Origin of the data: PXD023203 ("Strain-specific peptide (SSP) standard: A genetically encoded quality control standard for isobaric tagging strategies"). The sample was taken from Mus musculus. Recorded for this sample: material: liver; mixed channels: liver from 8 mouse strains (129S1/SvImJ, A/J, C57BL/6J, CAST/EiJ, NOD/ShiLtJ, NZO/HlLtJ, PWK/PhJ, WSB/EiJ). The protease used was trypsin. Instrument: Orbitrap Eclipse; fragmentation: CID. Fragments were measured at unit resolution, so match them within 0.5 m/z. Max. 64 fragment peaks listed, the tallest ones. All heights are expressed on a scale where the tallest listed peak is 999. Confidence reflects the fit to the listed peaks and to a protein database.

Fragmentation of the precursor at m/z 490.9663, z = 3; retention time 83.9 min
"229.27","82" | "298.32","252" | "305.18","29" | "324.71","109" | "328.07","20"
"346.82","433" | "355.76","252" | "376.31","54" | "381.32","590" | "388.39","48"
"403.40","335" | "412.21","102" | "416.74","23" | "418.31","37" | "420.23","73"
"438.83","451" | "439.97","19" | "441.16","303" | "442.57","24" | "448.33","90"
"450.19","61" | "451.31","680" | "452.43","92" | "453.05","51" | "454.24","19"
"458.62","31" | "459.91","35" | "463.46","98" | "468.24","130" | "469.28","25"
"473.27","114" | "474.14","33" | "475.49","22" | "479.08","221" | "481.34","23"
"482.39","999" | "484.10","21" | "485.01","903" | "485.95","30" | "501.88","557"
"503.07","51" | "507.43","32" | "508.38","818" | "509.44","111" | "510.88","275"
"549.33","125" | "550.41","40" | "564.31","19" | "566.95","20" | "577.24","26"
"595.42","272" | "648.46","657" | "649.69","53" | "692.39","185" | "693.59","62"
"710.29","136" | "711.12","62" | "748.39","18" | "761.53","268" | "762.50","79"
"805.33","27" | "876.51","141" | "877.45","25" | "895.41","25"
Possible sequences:
* (+304.21)-IMVLDSGK(+304.21) [almost certain, 99%]
Mods: a TMTpro tag on the N-terminus and a TMTpro tag on K8
Bonds covered: 7 of 7
Organism: Mus musculus
Neutral mass: 1469.877 Da
Fragment assignments:
| m/z | ion |
|---|---|
| 451.31 | y1+ |
| 508.38 | y2+ |
| 595.42 | y3+ |
| 298.32 | y3++ |
| 710.29 | y4+ |
| 355.76 | y4++ |
| 412.21 | y5++ |
| 418.31 | b1+ |
| 549.33 | b2+ |
| 648.46 | b3+ |
| 324.71 | b3++ |
| 761.53 | b4+ |
| 381.32 | b4++ |
| 876.51 | b5+ |
| 438.83 | b5++ |
| 482.39 | b6++ |
| 510.88 | b7++ |
| 692.39 | y4-H2O+ |
| 473.27 | b6-H2O++ |
| 501.88 | b7-H2O++ |
| 485.01 | p-H2O+++ |
| 452.43 | y1+ isotope |
| 509.44 | y2+ isotope |
| 550.41 | b2+ isotope |
| 693.59 | y4-H2O+ isotope |
| 711.12 | y4+ isotope |
| 762.50 | b4+ isotope |
| 877.45 | b5+ isotope |